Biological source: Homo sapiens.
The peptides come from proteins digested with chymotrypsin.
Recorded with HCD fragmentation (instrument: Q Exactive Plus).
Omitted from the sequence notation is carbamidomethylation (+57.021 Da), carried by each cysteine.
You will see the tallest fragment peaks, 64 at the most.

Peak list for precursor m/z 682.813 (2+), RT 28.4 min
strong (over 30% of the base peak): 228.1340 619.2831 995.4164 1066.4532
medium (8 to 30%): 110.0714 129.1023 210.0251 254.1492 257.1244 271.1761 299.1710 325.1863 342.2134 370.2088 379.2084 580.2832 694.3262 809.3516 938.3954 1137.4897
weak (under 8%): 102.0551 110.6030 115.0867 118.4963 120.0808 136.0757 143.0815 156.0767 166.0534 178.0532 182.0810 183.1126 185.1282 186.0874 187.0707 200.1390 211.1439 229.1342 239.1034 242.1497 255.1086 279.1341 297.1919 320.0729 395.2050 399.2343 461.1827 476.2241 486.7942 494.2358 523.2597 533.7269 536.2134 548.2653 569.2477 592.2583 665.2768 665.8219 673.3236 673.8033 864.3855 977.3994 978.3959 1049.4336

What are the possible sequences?
* GGLAAGEDNGQRGY 99%

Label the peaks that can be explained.
mz,ion
995.4164,y9
1066.4532,y10
228.1340,b3
694.3262,y6
299.1710,b4
1137.4897,y11
809.3516,y7
342.2134,a5
271.1761,a4
938.3954,y8
580.2832,y5
370.2088,b5
395.2050,y3
978.3959,y9-NH3
136.0757,imm Y
200.1390,a3
673.8033,p-H2O++
1049.4336,y10-NH3
143.0815,int. AA
115.0867,int. AA-CO
182.0810,y1
185.1282,int. LA
186.0874,int. GQ
977.3994,y9-H2O
569.2477,y11++
187.0707,int. GE
533.7269,y10++
461.1827,y8-NH3++
102.0551,imm E
242.1497,int. GLA
523.2597,y4
239.1034,y2

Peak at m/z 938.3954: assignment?
You are looking at y8 at m/z 938.3954, which corresponds to the last 8 residues (EDNGQRGY), charge 1+.

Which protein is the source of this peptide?
Alkyldihydroxyacetonephosphate synthase, peroxisomal (AGPS, O00116), residues 492 to 505.

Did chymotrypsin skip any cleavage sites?
1, on the C-terminal side of L3.

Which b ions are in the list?
b3, b4 and b5.